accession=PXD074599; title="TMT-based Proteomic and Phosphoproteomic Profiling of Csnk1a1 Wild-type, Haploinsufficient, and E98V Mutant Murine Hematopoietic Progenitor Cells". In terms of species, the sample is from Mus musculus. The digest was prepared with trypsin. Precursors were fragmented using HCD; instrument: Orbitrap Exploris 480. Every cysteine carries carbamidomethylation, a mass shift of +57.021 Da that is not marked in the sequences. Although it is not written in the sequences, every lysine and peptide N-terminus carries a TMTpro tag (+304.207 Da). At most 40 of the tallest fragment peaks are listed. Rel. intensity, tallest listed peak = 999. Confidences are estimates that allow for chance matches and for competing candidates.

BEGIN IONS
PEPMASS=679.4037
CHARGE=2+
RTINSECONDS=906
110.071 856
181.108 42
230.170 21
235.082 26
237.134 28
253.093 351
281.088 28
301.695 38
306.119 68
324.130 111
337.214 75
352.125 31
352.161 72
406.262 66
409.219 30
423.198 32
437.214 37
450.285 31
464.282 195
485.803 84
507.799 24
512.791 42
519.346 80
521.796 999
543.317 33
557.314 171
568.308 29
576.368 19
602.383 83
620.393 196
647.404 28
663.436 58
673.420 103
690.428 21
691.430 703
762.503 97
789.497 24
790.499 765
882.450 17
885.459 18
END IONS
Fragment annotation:
110.071 imm(H)
237.134 VH internal
253.093 HD internal
324.130 HDA internal
352.161 VHD internal
406.262 b1+
409.219 TAVH internal
423.198 AVHD internal
437.214 HDAI internal
464.282 b6++
512.791 b7-H2O++
519.346 b2+
521.796 b7++
557.314 b8++
568.308 y5+
602.383 b3-H2O+
620.393 b3+
663.436 a4+
673.420 b4-H2O+
691.430 b4+
762.503 a5+
790.499 b5+
Potential peptides:
1. TLTAVHDAIL, probability 99%
Modifications: only the fixed ones; Formula: C55[13C]7H105N13[15N]2O18; Calculated monoisotopic mass: 1356.7938 Da; Matched intensity: 89%; Cleavages seen: 8 of 9; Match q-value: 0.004; From protein: Small ribosomal subunit protein eS7 (Rps7, P62082); Position in protein: 121-130; Taxon: Mus musculus; Peptide ends: one end was not made by the enzyme